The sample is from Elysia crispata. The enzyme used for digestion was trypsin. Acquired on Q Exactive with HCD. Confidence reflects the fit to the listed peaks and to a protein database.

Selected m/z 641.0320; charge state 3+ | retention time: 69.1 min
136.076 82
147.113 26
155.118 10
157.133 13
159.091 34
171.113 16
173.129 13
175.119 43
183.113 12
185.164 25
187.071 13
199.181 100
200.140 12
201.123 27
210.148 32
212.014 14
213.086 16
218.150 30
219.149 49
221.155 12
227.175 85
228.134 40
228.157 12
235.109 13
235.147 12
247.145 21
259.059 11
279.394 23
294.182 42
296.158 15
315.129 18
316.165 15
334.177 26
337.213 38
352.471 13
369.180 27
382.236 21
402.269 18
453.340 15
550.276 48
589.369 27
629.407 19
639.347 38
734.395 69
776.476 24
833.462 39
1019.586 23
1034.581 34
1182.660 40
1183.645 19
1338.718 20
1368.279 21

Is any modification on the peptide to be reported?
No, none to report.

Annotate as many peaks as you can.
199.181 (a2), 227.175 (b2), 136.076 (Imm-Y), 734.395 (y13^2), 1182.660 (y10), 218.150 (y2), 201.123 (y2-17), 147.113 (y1), 776.476 (y7), 1019.586 (y9), 1338.718 (y12), 629.407 (y6), 402.269 (y4), 315.129 (QEG internal), 200.140 (y2-18)

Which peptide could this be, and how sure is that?
ILVQEGVYDKFVQALAK - 99%

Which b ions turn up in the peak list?
b2.

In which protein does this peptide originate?
Succinate-semialdehyde dehydrogenase (RRG08_019495, A0AAE1CZT9), residues 346 to 362.

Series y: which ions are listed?
y1, y2, y4, y6, y7, y9, y10, y12 and y13.

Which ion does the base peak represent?
At m/z 199.181 the ion is a2, which denotes the first 2 residues (IL), charge 1+, minus CO.